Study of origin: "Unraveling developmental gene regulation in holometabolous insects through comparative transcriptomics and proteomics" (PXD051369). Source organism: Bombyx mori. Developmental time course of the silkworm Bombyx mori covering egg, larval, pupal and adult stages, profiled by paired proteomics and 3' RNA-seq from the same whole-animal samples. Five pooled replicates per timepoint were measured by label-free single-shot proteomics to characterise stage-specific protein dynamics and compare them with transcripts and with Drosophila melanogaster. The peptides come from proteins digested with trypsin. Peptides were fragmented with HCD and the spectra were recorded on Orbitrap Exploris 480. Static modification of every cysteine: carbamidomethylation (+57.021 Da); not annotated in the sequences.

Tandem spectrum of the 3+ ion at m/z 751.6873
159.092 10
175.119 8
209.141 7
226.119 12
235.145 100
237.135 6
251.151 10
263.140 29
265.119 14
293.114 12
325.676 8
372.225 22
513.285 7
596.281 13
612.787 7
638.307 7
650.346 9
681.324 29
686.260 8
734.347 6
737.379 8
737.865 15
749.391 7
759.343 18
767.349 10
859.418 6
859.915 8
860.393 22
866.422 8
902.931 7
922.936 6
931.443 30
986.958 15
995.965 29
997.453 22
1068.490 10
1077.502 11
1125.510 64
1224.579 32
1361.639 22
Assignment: VYEGSGWLHVGAHTYGYNSR
Certainty: 99%
Close rivals: nothing close
Calculated mass: 2252.0399 Da
Error: +0.1 ppm
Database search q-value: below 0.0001
Measured neutral mass: 2252.040 Da
Ions assigned:
159.092 10 imm(W)
175.119 8 y1
209.141 7 HV-CO internal
226.119 12 ?
235.145 100 a2
237.135 6 HV internal
251.151 10 LH internal
263.140 29 b2
265.119 14 TY internal
293.114 12 YE internal
325.676 8 ?
372.225 22 ?
513.285 7 ?
596.281 13 y5
612.787 7 ?
638.307 7 ?
650.346 9 ?
681.324 29 y12++
686.260 8 ?
734.347 6 ?
737.379 8 ?
737.865 15 y13++
749.391 7 ?
759.343 18 y6
767.349 10 ?
859.418 6 y15++
859.915 8 y15++ isotope
860.393 22 y7
866.422 8 ?
902.931 7 y16++
922.936 6 y17-NH3++
931.443 30 y17++
986.958 15 y18-H2O++
995.965 29 y18++
997.453 22 y8
1068.490 10 y9
1077.502 11 y19++
1125.510 64 y10
1224.579 32 y11
1361.639 22 y12